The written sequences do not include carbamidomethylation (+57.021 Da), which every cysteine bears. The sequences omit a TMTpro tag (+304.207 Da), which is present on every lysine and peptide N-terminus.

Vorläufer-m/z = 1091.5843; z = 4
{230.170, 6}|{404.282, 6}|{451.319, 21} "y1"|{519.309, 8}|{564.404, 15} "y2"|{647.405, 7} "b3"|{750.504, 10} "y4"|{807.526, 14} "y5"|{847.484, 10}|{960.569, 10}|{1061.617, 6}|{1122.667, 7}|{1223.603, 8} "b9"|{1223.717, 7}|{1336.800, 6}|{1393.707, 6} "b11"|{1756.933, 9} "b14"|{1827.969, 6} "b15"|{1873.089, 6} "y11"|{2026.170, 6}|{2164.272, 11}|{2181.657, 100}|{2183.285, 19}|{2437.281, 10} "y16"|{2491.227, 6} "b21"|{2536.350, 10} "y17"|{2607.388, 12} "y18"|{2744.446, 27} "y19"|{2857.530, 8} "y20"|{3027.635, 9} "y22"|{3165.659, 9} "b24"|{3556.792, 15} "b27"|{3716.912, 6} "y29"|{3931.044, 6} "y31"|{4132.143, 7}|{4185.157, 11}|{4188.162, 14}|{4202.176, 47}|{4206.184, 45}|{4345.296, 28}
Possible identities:
#1 QTIGNSCGTIGLIHAVANNQDKLEFEDGSVLK + a sodium ion in place of a proton (+21.982 Da) (site open)	90%
Protein match: Ubiquitin carboxyl-terminal hydrolase isozyme L1 (Uchl1, Q00981) | Location: 84-115 | Protein's organism: Rattus norvegicus | Neutral mass: 4362.308 Da

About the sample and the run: Taxon: Rattus norvegicus. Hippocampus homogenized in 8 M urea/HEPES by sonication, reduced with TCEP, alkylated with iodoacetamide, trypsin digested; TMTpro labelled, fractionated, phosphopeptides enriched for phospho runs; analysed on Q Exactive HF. The sample: material: hippocampus; time: aged (70 weeks old at start); tmt mix: ethanol gavage and water gavage rats; fraction: 17. Enzymatic digestion was performed using trypsin. MS/MS acquired on Q Exactive HF.